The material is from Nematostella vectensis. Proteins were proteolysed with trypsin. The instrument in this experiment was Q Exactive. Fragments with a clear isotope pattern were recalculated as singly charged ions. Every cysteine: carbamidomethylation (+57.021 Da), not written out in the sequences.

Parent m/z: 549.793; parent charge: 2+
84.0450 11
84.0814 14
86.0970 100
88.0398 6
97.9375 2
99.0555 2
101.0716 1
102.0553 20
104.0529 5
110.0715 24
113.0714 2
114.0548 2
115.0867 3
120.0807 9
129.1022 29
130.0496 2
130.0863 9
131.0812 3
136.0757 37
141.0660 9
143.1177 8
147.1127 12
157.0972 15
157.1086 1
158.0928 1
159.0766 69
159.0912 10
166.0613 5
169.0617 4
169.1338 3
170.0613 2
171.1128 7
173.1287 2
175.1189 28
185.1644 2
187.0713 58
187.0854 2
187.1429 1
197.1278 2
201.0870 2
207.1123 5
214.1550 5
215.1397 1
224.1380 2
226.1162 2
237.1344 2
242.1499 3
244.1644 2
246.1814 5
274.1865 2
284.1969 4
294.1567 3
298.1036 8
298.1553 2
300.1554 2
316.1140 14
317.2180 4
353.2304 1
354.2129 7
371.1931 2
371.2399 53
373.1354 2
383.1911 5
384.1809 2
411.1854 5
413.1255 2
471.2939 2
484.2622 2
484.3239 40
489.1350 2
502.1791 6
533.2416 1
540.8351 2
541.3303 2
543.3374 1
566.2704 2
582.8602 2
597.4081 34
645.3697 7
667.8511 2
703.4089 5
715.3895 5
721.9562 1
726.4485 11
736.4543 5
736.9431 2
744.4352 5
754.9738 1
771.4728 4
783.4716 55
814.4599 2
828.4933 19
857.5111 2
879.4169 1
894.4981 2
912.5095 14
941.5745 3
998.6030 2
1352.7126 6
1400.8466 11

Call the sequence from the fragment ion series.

Precursor record: m/z 549.793 | charge 2+ | neutral mass 1097.571 Da.

Take water plus a proton (19.018) as the start and read the y series from the C-terminus:
y1 175.1189: +156.1011 = R
y2 274.1865: +99.0676 = V
y3 371.2399: +97.0534 = P
y4 484.3239: +113.0840 = L/I
y5 597.4081: +113.0842 = L/I
y6 726.4485: +129.0404 = E
y7 783.4716: +57.0231 = G
y8 912.5095: +129.0379 = E
Difference between MH+ and the last y ion: 186.07 = perhaps W, or A + D, or E + G (order unknown)

b ions in order from the N-terminus, measured from a proton (1.007):
b(n) 187.0713: +186.0640 = perhaps W, or A + D, or E + G (order unknown)
b(n) 316.1140: +129.0427 = E
b(n) 373.1354: +57.0214 = G
b(n) 502.1791: +129.0437 = E

What the steps support is [gap 186.0640]EGELLPVR; they leave the rest open. L is written for L/I.

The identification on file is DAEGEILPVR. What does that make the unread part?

DA accounts for the 186.0640 gap (calc. 186.064).
The whole peptide comes to 1097.572 Da, against 1097.571 measured.

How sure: confident
Explained peaks: 84.0450 [E-H2O immonium], 86.0970 [L/I immonium], 88.0398 [a1], 102.0553 [E immonium], 157.1086 [y1-H2O], 158.0928 [y1-NH3], 159.0766 [a2], 169.0617 [b2-H2O], 169.1338 [internal PV-CO], 175.1189 [y1], 187.0713 [b2], 197.1278 [internal PV], 201.0870 [internal AE], 274.1865 [y2], 298.1036 [b3-H2O], 300.1554 [internal GEI], 316.1140 [b3], 353.2304 [y3-H2O], 354.2129 [y3-NH3], 371.2399 [y3], 373.1354 [b4], 484.3239 [y4], 502.1791 [b5], 597.4081 [y5], 726.4485 [y6], 783.4716 [y7], 894.4981 [y8-H2O], 912.5095 [y8]